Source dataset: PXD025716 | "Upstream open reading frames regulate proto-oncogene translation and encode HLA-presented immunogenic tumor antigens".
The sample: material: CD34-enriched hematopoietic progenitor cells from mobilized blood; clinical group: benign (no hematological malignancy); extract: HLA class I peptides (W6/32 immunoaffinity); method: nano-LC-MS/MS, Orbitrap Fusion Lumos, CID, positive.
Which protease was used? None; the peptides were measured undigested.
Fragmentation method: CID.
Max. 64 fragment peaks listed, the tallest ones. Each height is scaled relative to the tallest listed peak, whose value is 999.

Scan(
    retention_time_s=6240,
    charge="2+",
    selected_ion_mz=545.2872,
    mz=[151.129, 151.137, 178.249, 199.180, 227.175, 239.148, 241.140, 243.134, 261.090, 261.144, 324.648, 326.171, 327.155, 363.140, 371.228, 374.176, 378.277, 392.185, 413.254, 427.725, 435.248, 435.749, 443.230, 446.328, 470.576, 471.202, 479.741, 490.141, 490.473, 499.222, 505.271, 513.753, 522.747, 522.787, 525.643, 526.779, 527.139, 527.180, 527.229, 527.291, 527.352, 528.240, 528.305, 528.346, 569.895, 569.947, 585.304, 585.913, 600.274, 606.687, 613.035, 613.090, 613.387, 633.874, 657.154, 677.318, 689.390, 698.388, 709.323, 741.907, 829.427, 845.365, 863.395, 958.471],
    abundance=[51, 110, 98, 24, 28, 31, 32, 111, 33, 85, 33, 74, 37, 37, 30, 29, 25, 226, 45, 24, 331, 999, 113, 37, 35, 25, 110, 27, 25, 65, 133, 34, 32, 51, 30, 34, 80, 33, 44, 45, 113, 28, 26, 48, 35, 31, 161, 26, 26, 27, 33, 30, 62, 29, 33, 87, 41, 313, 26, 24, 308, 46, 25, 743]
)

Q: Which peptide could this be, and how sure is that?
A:
* LLWGDIMEL, 99%

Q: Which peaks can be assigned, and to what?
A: 261.14 y2 | 392.19 y3 | 505.27 y4 | 677.32 y6 | 863.40 y7 | 227.18 b2 | 413.25 b3 | 585.30 b5 | 698.39 b6 | 829.43 b7 | 958.47 b8 | 243.13 y2-H2O | 374.18 y3-H2O | 199.18 a2 | 261.09 internal ME